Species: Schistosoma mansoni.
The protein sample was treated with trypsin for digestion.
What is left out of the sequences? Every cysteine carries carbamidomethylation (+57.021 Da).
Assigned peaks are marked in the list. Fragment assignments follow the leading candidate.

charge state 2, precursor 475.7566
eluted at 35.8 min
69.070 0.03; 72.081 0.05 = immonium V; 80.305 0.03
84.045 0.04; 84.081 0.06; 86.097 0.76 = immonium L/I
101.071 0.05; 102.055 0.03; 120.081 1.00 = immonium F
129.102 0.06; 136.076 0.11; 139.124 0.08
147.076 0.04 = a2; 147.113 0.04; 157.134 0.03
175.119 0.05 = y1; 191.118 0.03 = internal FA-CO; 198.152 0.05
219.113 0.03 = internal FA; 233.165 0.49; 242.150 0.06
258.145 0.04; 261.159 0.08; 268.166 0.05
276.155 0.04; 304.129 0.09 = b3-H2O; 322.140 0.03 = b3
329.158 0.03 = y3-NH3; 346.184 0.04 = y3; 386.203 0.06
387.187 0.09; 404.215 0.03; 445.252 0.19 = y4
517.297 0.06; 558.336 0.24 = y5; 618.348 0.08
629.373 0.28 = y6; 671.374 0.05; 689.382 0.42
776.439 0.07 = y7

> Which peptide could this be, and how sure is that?
1. SSFAIVNGR (confident)
Looks chimeric with: FIATLQEK [z=2] - y1 147.11, b2 261.16, y2 276.16, y3 404.22, y4 517.30, y5 618.35, y6 689.38